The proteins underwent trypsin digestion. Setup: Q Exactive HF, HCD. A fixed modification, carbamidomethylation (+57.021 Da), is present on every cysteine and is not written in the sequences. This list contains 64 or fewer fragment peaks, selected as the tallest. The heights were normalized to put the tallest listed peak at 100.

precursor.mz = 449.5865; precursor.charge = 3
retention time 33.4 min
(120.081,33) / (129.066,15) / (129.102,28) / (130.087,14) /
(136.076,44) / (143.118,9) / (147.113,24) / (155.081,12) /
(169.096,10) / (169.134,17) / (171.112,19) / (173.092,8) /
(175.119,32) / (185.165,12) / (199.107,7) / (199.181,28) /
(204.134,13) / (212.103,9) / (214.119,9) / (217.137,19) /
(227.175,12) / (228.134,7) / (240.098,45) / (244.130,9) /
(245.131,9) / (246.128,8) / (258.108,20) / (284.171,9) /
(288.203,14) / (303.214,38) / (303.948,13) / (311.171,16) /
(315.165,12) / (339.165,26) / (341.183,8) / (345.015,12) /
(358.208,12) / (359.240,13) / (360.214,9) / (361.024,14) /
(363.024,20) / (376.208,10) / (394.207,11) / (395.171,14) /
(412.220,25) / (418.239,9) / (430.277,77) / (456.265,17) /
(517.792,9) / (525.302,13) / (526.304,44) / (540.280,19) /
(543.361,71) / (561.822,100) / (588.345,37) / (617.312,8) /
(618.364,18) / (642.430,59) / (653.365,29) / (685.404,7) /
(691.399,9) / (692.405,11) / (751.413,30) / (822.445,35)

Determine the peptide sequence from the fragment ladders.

Neutral mass 1345.738 Da (precursor m/z 449.5865, 3+).

Reading the y ions from the C-terminus, with water plus a proton (19.018) as the start:
y1 175.119: +156.101 = R
y2 303.214: +128.095 = K
y3 418.239: +115.025 = D
y5 588.345: +170.106 = perhaps A + V, or G + L/I (order unknown)
y6 751.413: +163.068 = Y
y7 822.445: +71.032 = A
Last y ion to whole peptide (MH+): 524.30 = a gap of unknown composition

From a start of one proton (1.007), the b ions read from the N-terminal end:
b2 199.107: +198.100 = perhaps P + T (order unknown)
b4 341.183: +142.076 = a gap consistent with A + A
b5 412.220: +71.037 = A
b6 525.302: +113.082 = L/I

These singly charged ions give only part of the sequence: [198.100][142.076]ALAY[170.106]DKR. L stands for leucine or isoleucine, which have the same mass.

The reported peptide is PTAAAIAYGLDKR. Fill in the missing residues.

198.100 = PT (calculated 198.100)
142.076 = AA (calculated 142.074)
170.106 = GL (calculated 170.106)
Its calculated mass is 1345.735 Da, and the precursor gives 1345.738.

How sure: secure
Fragment matches:
175.119,y1
303.214,y2
418.239,y3
588.345,y5
751.413,y6
376.208,y6++
822.445,y7
199.107,b2
341.183,b4
412.220,b5
525.302,b6
394.207,b5-H2O
171.112,a2
214.119,int AAA
244.130,int TAA
315.165,int TAAA
136.076,immonium Y